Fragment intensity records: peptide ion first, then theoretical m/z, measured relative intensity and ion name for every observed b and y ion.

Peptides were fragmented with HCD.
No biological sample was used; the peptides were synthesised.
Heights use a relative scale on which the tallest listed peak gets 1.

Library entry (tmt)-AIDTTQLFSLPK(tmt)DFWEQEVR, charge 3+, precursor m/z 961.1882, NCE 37
175.119:0.62 [y1]
274.187:0.83 [y2]
301.207:0.81 [b1]
403.230:0.08 [y3]
414.291:0.39 [b2]
497.243:0.02 [y7(2+)]
529.318:1.00 [b3]
531.289:0.38 [y4]
630.366:0.31 [b4]
660.331:0.09 [y5]
731.414:0.28 [b5]
733.385:0.03 [y9(2+)]
781.912:0.53 [y10(2+)]
838.454:0.11 [y11(2+)]
846.410:0.09 [y6]
859.472:0.66 [b6]
881.970:0.09 [y12(2+)]
887.529:0.05 [b12(2+)]
945.043:0.17 [b13(2+)]
955.504:0.17 [y13(2+)]
972.556:0.34 [b7]
993.479:0.47 [y7]
1012.046:0.03 [y14(2+)]
1018.577:0.03 [b14(2+)]
1076.075:0.03 [y15(2+)]
1108.506:0.08 [y8]
1119.625:0.12 [b8]
1126.599:0.03 [y16(2+)]
1176.138:0.05 [b16(2+)]
1177.123:0.08 [y17(2+)]
1206.657:0.11 [b9]
1234.637:0.05 [y18(2+)]
1291.179:0.03 [y19(2+)]
1304.689:0.03 [b18(2+)]
1319.741:0.05 [b10]
1354.223:0.03 [b19(2+)]
1562.816:0.12 [y10]

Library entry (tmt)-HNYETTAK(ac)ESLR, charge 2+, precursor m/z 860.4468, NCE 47
175.119:1.00 [y1]
288.203:0.15 [y2]
367.229:0.57 [b1]
375.235:0.37 [y3]
481.272:0.40 [b2]
644.335:0.19 [b3]
674.383:0.06 [y5]
773.378:0.27 [b4]
846.468:0.10 [y7]
874.426:0.07 [b5]
947.516:0.16 [y8]
975.473:0.08 [b6]
1046.510:0.04 [b7]
1076.558:0.05 [y9]
1239.622:0.06 [y10]
1353.664:0.05 [y11]

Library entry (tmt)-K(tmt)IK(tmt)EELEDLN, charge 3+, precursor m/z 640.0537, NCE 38
133.061:0.85 [y1]
246.145:0.11 [y2]
294.218:0.15 [b1(2+)]
350.760:0.04 [b2(2+)]
529.389:0.07 [b3(2+)]
587.428:0.07 [b1]
593.910:0.11 [b4(2+)]
658.431:0.30 [b5(2+)]
714.973:0.11 [b6(2+)]
779.495:0.19 [b7(2+)]
837.008:1.00 [b8(2+)]

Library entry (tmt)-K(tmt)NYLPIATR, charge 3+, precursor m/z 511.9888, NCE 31
175.119:0.34 [y1]
276.167:0.02 [y2]
279.174:0.06 [y5(2+)]
294.218:0.12 [b1(2+)]
347.204:0.04 [y3]
351.239:0.11 [b2(2+)]
432.771:0.53 [b3(2+)]
460.288:0.03 [y4]
489.313:1.00 [b4(2+)]
537.839:0.10 [b5(2+)]
557.341:0.67 [y5]
587.428:0.02 [b1]
594.381:0.37 [b6(2+)]
629.900:0.37 [b7(2+)]
670.425:0.12 [y6]
680.424:0.24 [b8(2+)]
833.488:0.06 [y7]
864.534:0.03 [b3]
947.531:0.11 [y8]
977.618:0.07 [b4]

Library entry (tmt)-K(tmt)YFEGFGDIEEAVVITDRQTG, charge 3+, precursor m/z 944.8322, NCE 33
294.218:0.02 [b1(2+)]
375.749:0.03 [b2(2+)]
449.284:0.05 [b3(2+)]
461.247:0.16 [y4]
513.805:0.16 [b4(2+)]
542.316:0.10 [b5(2+)]
576.274:0.04 [y5]
587.428:0.04 [b1]
615.850:0.10 [b6(2+)]
644.361:0.08 [b7(2+)]
677.321:0.15 [y6]
701.874:1.00 [b8(2+)]
758.416:0.24 [b9(2+)]
790.405:0.25 [y7]
822.937:0.33 [b10(2+)]
887.459:0.43 [b11(2+)]
889.474:0.35 [y8]
897.560:0.02 [b3]
922.977:0.42 [b12(2+)]
972.511:0.16 [b13(2+)]
988.542:0.18 [y9]
1022.046:0.07 [b14(2+)]
1026.602:0.03 [b4]
1059.579:0.16 [y10]
1083.624:0.02 [b5]
1188.622:0.11 [y11]
1230.692:0.02 [b6]
1317.664:0.11 [y12]
1402.741:0.04 [b8]
1430.749:0.05 [y13]
1602.797:0.02 [y15]

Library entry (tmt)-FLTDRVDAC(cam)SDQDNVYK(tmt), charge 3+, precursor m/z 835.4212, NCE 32
376.276:0.41 [y1]
377.239:0.15 [b1]
431.753:0.11 [b5(2+)]
481.287:0.03 [b6(2+)]
490.323:0.10 [b2]
538.801:0.82 [b7(2+)]
539.339:0.64 [y2]
574.319:0.05 [b8(2+)]
591.370:0.05 [b3]
638.407:0.17 [y3]
654.334:0.07 [b9(2+)]
697.850:0.06 [b10(2+)]
706.397:0.27 [b4]
752.450:0.47 [y4]
755.364:1.00 [b11(2+)]
819.393:0.11 [b12(2+)]
862.498:0.01 [b5]
867.477:0.15 [y5]
876.907:0.67 [b13(2+)]
899.933:0.25 [y13(2+)]
933.928:0.37 [b14(2+)]
957.447:0.02 [y14(2+)]
983.462:0.19 [b15(2+)]
995.536:0.28 [y6]
1007.971:0.06 [y15(2+)]
1064.513:0.10 [y16(2+)]
1064.994:0.14 [b16(2+)]
1076.594:0.08 [b7]
1110.563:0.04 [y7]
1147.631:0.01 [b8]
1197.595:0.05 [y8]
1357.625:0.02 [y9]
1428.663:0.13 [y10]
1509.720:0.05 [b11]
1543.690:0.02 [y11]
1642.758:0.02 [y12]
1752.806:0.02 [b13]

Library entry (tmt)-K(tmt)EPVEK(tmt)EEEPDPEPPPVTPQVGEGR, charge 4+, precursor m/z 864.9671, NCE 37
175.119:0.03 [y1]
232.140:0.10 [y2]
294.218:0.02 [b1(2+)]
358.739:0.09 [b2(2+)]
371.696:0.06 [y7(2+)]
407.265:0.01 [b3(2+)]
418.204:0.05 [y4]
422.220:0.04 [y8(2+)]
456.800:0.03 [b4(2+)]
466.969:0.01 [b6(3+)]
509.983:0.02 [b7(3+)]
517.273:0.07 [y5]
520.280:0.13 [y10(2+)]
521.321:0.04 [b5(2+)]
552.997:0.09 [b8(3+)]
568.807:0.91 [y11(2+)]
587.428:0.08 [b1]
596.012:0.23 [b9(3+)]
617.333:0.38 [y12(2+)]
628.362:0.05 [b10(3+)]
645.331:0.04 [y6]
666.705:1.00 [b11(3+)]
699.056:0.06 [b12(3+)]
699.950:0.05 [b6(2+)]
716.471:0.12 [b2]
742.070:0.20 [b13(3+)]
742.384:0.57 [y7]
764.471:0.08 [b7(2+)]
774.421:0.06 [b14(3+)]
828.992:0.16 [b8(2+)]
843.432:0.22 [y8]
893.514:0.37 [b9(2+)]
912.592:0.02 [b4]
942.040:0.04 [b10(2+)]
942.500:0.12 [y9]
957.480:0.02 [y24(3+)]
999.554:0.73 [b11(2+)]
1039.553:0.53 [y10]
1048.080:0.02 [b12(2+)]
1112.601:0.30 [b13(2+)]
1136.606:0.33 [y11]
1233.659:0.20 [y12]
1459.754:0.05 [y14]

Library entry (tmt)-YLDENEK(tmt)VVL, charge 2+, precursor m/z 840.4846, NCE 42
231.170:0.19 [y2]
393.234:1.00 [b1]
506.318:0.30 [b2]
621.345:0.78 [b3]
675.869:0.40 [b7(2+)]
687.497:0.15 [y4]
725.403:0.12 [b8(2+)]
750.387:0.21 [b4]
774.937:0.04 [b9(2+)]
816.539:0.05 [y5]
864.430:0.19 [b5]
993.473:0.27 [b6]
1059.625:0.06 [y7]
1174.652:0.04 [y8]
1287.736:0.03 [y9]

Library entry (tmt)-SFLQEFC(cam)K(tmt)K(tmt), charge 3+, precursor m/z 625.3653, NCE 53
317.202:1.00 [b1]
376.276:0.31 [y1]
464.271:0.60 [b2]
520.820:0.02 [y4(2+)]
577.355:0.26 [b3]
705.413:0.18 [b4]
733.534:0.02 [y2]
834.456:0.09 [b5]
893.564:0.02 [y3]
981.524:0.02 [b6]